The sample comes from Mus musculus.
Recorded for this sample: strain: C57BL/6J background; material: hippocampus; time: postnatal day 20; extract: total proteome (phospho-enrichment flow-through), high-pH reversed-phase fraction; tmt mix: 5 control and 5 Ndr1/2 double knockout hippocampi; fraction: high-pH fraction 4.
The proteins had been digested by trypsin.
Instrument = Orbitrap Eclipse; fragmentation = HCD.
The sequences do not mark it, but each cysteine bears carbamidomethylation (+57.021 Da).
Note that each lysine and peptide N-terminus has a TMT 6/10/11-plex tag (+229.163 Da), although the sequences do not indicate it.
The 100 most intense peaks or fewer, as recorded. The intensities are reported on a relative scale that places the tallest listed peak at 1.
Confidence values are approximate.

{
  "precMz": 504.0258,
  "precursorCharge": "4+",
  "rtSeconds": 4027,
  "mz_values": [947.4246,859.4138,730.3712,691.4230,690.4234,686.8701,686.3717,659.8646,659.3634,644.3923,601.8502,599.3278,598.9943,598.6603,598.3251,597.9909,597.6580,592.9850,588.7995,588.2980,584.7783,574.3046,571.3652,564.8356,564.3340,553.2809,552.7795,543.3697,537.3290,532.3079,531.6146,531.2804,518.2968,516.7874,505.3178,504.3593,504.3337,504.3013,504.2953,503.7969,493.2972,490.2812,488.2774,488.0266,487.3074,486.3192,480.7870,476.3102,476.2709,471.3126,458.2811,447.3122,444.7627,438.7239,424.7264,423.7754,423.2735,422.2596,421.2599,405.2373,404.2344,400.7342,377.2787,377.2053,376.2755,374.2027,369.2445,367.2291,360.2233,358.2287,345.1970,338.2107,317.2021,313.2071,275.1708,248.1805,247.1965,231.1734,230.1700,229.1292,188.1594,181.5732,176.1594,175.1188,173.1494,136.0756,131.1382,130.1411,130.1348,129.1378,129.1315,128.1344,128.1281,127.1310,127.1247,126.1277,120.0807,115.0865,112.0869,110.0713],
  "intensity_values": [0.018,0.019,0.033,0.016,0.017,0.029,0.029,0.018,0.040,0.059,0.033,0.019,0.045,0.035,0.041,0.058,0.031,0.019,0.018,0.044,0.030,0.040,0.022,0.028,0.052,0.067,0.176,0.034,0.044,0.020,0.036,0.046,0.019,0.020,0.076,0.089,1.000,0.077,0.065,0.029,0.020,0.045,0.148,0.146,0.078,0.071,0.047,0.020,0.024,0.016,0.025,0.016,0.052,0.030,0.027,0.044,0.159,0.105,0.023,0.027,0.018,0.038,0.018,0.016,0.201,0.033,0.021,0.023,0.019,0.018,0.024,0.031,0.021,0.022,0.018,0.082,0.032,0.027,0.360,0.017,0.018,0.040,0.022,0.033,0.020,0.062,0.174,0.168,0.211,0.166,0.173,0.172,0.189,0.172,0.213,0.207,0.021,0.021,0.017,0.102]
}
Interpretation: M(+15.99)YRDELDALREK
How sure: 0.99
Chemical formula: C81[13C]8H147N21[15N]2O27S; Precursor mass error: -1.3 ppm; Matched intensity: 49%; Bonds covered: 7 of 11; Species: Mus musculus; Measured neutral mass: 2012.074 Da
Fragment assignments: 112.0869 -> immonium R-17, 126.1277 -> reporter, 127.1247 -> reporter, 127.1310 -> reporter, 128.1281 -> reporter, 128.1344 -> reporter, 129.1315 -> reporter, 129.1378 -> reporter, 130.1348 -> reporter, 130.1411 -> reporter, 131.1382 -> reporter, 136.0756 -> immonium Y, 230.1700 -> whole tag, 231.1734 -> whole tag iso1, 376.2755 -> y1, 377.2053 -> b1, 377.2787 -> y1 iso1, 423.2735 -> y5^2, 423.7754 -> y5^2 iso1, 476.2709 -> b2-64, 480.7870 -> y6^2, 487.3074 -> y2-18, 488.0266 -> precursor-64^4, 488.2774 -> precursor-64^4 iso1, 537.3290 -> y7^2, 584.7783 -> b7^2, 601.8502 -> y8^2, 644.3923 -> y3-17, 659.3634 -> y9^2, 659.8646 -> y9^2 iso1